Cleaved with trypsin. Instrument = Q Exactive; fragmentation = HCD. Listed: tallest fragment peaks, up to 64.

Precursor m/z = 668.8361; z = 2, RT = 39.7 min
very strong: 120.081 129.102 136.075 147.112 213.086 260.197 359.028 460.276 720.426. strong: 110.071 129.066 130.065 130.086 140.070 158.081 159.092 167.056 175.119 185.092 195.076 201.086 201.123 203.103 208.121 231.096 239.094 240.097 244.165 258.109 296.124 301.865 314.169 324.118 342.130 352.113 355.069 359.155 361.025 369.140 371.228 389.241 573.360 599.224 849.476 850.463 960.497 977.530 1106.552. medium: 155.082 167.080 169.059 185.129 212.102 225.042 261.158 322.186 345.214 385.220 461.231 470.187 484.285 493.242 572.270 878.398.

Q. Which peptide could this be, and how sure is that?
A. {"ETEQEFIAEIK": "firm"}

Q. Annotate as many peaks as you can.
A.
immonium F 120.08
y1-H2O 129.10
y1-NH3 130.09
y1 147.11
IA internal 185.13
AE internal 201.09
a2 203.10
b2-H2O 213.09
b2 231.10
EQ-H2O internal 240.10
EQ internal 258.11
y2 260.20
FI internal 261.16
IAE internal 314.17
b3-H2O 342.13
TEQ internal 359.16
y3-H2O 371.23
y3 389.24
y4 460.28
b4-H2O 470.19
y5 573.36
b5-H2O 599.22
y6 720.43
y7 849.48
y8-NH3 960.50
y8 977.53

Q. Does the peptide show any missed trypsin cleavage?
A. None present.

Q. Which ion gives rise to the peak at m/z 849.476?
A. The peak at m/z 849.476 belongs to y7, i.e. the last 7 residues (EFIAEIK), charge 1+.

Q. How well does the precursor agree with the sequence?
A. Error in ppm: +1.4 (calculated m/z 668.8352).